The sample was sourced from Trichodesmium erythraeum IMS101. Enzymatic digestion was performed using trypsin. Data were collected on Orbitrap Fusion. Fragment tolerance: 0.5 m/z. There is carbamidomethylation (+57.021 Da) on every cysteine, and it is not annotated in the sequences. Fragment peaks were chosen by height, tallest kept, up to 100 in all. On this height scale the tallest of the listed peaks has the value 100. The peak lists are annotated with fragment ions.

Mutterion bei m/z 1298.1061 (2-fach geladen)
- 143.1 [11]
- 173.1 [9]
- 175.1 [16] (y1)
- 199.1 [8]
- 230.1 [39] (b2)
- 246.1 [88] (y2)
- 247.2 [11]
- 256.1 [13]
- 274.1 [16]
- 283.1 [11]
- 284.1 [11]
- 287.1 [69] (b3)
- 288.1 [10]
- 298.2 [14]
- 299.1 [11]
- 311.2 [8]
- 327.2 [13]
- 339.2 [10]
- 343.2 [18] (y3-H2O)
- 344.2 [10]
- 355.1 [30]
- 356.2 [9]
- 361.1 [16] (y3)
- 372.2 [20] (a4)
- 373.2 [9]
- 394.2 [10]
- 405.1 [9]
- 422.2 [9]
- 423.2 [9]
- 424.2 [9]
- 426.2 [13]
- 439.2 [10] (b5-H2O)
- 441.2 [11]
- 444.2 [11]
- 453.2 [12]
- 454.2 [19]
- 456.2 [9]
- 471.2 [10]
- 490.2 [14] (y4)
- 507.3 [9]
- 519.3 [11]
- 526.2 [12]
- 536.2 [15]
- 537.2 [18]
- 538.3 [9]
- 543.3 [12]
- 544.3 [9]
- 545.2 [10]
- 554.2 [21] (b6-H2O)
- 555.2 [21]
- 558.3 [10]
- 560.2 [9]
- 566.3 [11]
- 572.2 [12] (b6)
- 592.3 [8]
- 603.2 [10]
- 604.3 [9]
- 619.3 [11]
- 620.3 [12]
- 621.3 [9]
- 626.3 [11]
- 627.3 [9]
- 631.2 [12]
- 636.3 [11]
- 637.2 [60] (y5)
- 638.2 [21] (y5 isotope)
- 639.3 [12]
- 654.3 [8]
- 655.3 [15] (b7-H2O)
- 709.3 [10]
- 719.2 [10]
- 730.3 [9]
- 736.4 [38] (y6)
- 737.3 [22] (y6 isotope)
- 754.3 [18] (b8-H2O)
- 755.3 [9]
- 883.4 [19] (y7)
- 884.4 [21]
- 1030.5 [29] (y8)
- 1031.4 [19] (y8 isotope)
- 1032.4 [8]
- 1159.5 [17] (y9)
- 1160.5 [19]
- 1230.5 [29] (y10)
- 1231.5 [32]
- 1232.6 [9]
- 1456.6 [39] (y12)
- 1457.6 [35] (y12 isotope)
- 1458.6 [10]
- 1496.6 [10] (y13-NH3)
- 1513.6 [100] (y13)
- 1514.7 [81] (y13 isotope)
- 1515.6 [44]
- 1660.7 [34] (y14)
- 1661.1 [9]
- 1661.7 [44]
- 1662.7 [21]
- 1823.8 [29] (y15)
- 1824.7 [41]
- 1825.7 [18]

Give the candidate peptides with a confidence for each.
1. TQGIGDTVYFGPEAEFFVFEDAR 99%

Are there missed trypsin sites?
It has none.

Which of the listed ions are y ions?
y1, y2, y3, y4, y5, y6, y7, y8, y9, y10, y12, y13, y14 and y15.